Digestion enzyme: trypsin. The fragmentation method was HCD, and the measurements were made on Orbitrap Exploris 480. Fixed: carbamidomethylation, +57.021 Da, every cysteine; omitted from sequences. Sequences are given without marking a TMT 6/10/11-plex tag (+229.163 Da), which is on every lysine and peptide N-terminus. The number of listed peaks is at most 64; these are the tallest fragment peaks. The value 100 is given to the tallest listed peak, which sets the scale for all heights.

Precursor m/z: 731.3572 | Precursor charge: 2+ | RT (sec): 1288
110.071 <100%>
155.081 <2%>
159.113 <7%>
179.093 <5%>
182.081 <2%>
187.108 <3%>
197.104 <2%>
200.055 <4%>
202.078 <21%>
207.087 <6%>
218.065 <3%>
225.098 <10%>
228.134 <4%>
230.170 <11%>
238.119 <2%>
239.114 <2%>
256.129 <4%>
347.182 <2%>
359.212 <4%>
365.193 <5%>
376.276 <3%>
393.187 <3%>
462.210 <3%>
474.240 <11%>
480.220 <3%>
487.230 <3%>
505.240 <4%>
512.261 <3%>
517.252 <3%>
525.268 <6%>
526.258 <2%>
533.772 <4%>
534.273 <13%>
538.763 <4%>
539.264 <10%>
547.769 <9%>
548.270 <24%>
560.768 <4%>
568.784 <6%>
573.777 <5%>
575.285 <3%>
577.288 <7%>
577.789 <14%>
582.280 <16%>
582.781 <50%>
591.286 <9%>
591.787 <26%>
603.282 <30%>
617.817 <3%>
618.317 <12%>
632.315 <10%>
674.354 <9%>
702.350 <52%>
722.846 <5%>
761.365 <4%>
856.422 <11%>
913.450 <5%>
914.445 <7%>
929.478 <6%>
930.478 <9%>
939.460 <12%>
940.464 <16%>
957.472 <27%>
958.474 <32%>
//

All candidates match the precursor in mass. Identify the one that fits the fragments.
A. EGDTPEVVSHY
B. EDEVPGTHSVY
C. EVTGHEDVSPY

Final answer: B, EDEVPGTHSVY. Matched fragment ions of the b and y series: 5 for A, 10 for B and 2 for C.

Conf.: confident
Peak annotations: immonium H = 110.071; b4 = 702.350; b3 = 603.282; b7 = 957.472; b9-H2O^2 = 582.280; b7-H2O = 939.460; b6 = 856.422; b2 = 474.240; intact tag = 230.170; int HS = 225.098; b8^2 = 547.769; a4 = 674.354; b9^2 = 591.286; int SV-CO = 159.113; a7 = 929.478; int HS-H2O = 207.087; p-NH3^2 = 722.846; b8-H2O^2 = 538.763; y4 = 505.240; int PGT = 256.129; b1 = 359.212; a3 = 575.285; y4-H2O = 487.230; int SV = 187.108; int PGTH = 393.187; int PGTHS = 480.220; y1 = 182.081; int PGT-H2O = 238.119; int PG = 155.081; int TH = 239.114; int HS-CO = 197.104